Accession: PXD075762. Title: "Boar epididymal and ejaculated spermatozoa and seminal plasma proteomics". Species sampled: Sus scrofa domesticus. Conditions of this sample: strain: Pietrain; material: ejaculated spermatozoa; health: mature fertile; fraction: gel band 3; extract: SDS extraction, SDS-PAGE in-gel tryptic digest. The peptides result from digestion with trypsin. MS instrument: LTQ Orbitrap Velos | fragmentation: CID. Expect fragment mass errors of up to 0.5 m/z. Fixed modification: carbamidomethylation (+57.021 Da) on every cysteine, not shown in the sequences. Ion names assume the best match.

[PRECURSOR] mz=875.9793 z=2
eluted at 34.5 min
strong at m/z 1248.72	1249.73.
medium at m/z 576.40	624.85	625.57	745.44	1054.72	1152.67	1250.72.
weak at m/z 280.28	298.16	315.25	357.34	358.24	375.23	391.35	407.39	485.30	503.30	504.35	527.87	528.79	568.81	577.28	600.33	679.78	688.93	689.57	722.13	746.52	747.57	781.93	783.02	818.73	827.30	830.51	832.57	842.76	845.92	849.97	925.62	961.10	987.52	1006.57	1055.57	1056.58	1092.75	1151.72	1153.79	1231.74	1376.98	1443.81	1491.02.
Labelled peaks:
- 357.34: b(3)-H2O+
- 358.24: b(3)-H2O+ 13C
- 375.23: b(3)+
- 485.30: b(4)-H2O+
- 527.87: y(9)++
- 576.40: y(10)++
- 600.33: b(5)+
- 624.85: y(11)++
- 688.93: y(12)++
- 745.44: y(6)+
- 746.52: y(6)+ 13C
- 832.57: y(14)++
- 1006.57: b(9)+
- 1054.72: y(9)+
- 1055.57: y(9)+ 13C
- 1151.72: y(10)+
- 1248.72: y(11)+
- 1249.73: y(11)+ 13C
Rank 1: STWKPPPVIPKEESR (very strong, 99%)
Molecular formula: C80H127N21O23
Calculated mass: 1749.9414 Da
Mass error: +1.5 ppm
Share of listed intensity explained: 73%
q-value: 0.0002
Protein: Radial spoke head 6 homolog A (RSPH6A, A0A287AGL6)
Taxon: Sus scrofa
Measured neutral mass: 1749.944 Da